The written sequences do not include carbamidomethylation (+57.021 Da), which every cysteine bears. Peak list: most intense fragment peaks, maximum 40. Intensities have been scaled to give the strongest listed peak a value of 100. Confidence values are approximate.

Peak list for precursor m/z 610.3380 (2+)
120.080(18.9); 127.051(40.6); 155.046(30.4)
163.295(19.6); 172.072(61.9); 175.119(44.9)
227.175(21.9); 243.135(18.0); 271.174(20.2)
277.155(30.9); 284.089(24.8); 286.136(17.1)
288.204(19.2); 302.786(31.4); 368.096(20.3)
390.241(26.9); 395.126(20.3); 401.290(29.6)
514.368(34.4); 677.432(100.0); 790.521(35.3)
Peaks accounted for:
175.119: y1
288.204: y2
401.290: y3
514.368: y4
677.432: y5
790.521: y6
172.072: b2
271.174: y2-17
155.046: b2-17
284.089: b3-17
227.175: int. LL
243.135: int. EI
277.155: int. IY
390.241: int. IYL
Top hit: GNEEIYLLLR (99%)
Mods: none; Calculated mass: 1218.6608 Da; Precursor mass error: +0.5 ppm; Intensity explained: 75%; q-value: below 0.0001; Source protein: Protease (degQ, B4EXL6); Residues: 450-459; Organism: Proteus mirabilis

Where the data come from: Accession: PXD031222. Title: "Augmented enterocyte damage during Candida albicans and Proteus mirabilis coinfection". The study covers Candida albicans and Proteus mirabilis HI4320. The sample: strain: HI4320; medium: KBM cell culture medium; treatment: none (unconditioned medium); time: 5 h. The protease here was trypsin. Instrument: Q Exactive HF.